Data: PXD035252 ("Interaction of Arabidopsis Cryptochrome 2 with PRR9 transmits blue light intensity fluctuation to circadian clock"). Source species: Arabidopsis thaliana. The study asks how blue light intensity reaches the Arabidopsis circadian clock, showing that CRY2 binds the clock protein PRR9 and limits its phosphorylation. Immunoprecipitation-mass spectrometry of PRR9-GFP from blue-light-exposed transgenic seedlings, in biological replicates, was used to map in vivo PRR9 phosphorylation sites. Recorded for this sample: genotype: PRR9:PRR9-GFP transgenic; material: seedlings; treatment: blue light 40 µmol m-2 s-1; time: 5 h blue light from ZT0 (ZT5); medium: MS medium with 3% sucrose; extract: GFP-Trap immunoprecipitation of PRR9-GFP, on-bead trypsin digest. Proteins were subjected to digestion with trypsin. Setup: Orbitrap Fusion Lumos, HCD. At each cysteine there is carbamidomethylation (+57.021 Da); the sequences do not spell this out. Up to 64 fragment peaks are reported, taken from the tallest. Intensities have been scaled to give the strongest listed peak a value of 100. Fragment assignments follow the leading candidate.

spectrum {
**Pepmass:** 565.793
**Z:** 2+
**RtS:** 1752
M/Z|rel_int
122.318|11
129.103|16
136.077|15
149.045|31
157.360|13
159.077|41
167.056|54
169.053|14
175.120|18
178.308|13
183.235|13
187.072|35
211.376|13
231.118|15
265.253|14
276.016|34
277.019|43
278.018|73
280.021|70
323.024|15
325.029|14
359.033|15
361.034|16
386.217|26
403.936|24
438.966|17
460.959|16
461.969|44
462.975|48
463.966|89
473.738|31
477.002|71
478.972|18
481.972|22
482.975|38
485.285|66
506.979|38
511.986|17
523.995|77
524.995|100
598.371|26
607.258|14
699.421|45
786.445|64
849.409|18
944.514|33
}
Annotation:
175.120,y1 +R
386.217,y3 +NP
485.285,y4 +V
598.371,y5 +I
699.421,y6 +T
786.445,y7 +S
944.514,y9 +GT
187.072,b2 +GE
159.077,a2
Likeliest peptide: GEGTSTIVNPR [very high, 99%]
Modifications: none | Calculated mass: 1129.5728 Da | Matched intensity: 23% | Bond coverage: 7 of 10 | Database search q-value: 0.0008 | Residues whose order the peaks leave open: G1-E2, G3-T4, N9-P10